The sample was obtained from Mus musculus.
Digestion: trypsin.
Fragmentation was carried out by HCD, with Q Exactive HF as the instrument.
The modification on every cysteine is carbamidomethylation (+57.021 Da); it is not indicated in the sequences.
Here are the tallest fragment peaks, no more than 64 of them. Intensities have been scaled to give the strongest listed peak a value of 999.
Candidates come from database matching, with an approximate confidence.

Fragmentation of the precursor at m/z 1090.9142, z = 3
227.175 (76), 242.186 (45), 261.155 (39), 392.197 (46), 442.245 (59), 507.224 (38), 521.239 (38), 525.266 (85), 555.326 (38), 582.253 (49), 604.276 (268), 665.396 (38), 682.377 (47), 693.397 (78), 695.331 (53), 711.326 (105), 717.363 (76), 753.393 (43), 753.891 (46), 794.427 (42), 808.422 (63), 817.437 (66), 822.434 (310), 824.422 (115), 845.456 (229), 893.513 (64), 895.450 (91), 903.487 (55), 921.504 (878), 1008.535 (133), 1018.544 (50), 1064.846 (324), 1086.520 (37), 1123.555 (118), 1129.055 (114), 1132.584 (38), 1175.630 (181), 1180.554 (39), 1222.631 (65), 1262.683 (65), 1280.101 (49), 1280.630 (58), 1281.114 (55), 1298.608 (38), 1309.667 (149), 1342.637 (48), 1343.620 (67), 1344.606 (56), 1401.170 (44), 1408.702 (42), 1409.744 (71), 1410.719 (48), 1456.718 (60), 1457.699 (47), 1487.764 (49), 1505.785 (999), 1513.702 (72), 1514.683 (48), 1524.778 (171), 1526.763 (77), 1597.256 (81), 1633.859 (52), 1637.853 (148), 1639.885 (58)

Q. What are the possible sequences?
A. LILSEHEVPPFFDLKPVSVDLALGESGSFK (99%)

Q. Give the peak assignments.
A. b2 at 227.175; internal-LK at 242.186; internal-PFF at 392.197; internal-PFFD at 507.224; y5 at 525.266; internal-PPFFD at 604.276; a6 at 665.396; b6 at 693.397; y7 at 711.326; internal-PPFFDL at 717.363; y15 2+ at 753.393; b13-H2O 2+ at 753.891; y16-H2O 2+ at 808.422; y16 2+ at 817.437; b7 at 822.434; y8 at 824.422; a8 at 893.513; y9 at 895.450; b8-H2O at 903.487; b8 at 921.504; y10 at 1008.535; b9 at 1018.544; y11 at 1123.555; y22 2+ at 1175.630; y12 at 1222.631; b11 at 1262.683; y13 at 1309.667; b12 at 1409.744; y15-H2O at 1487.764; y15 at 1505.785; b13 at 1524.778; y16 at 1633.859; b14 at 1637.853

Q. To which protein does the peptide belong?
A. Titin (Ttn, A2ASS6), residues 8091 to 8120.

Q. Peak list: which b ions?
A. b2, b6, b7, b8, b9, b11, b12, b13 and b14.

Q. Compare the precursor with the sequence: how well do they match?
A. A theoretical m/z of 1090.9147 puts the error at -0.5 ppm.